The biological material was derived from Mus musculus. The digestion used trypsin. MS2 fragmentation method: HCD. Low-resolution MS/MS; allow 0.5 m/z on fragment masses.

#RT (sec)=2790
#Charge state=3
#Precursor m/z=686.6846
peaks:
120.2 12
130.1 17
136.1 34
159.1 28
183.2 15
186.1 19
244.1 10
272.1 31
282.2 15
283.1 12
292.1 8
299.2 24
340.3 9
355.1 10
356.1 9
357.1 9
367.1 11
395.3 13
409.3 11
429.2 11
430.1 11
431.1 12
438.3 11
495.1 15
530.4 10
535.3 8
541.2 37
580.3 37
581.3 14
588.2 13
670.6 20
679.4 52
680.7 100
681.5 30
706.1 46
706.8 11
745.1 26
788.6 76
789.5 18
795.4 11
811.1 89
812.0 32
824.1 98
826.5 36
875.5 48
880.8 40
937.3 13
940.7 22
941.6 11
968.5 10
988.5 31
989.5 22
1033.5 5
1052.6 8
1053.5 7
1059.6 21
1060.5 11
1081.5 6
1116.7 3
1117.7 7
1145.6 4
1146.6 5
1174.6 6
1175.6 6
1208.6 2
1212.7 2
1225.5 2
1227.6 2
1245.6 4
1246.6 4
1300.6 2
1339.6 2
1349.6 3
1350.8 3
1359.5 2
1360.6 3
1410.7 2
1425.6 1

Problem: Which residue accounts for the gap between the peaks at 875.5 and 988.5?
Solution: The spacing of 113.0 matches leucine or isoleucine (L/I), whose residue mass is 113.1.

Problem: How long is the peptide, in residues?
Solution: Residue count: 19.

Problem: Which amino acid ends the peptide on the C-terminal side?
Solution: That is lysine (K).

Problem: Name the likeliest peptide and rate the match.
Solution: {"QGLLASENWALGQNDRTGK": "99%"}

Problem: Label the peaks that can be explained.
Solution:
ion	m/z
y8+	875.5
y8++	438.3
y9+	988.5
y9++	495.1
y10+	1059.6
y10++	530.4
y11+	1245.6
y13++	745.1
y14++	788.6
y15++	824.1
y16++	880.8
y17++	937.3
b2+	186.1
b3+	299.2
y1-NH3+	130.1
b3-NH3+	282.2
b4-NH3+	395.3
b8-H2O+	795.4
b10-H2O+	1052.6
Imm-W	159.1
y9+ isotope	989.5
y10+ isotope	1060.5
y11+ isotope	1246.6

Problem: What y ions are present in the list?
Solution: y8, y9, y10, y11, y13, y14, y15, y16 and y17.

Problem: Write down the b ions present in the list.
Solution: b2 and b3.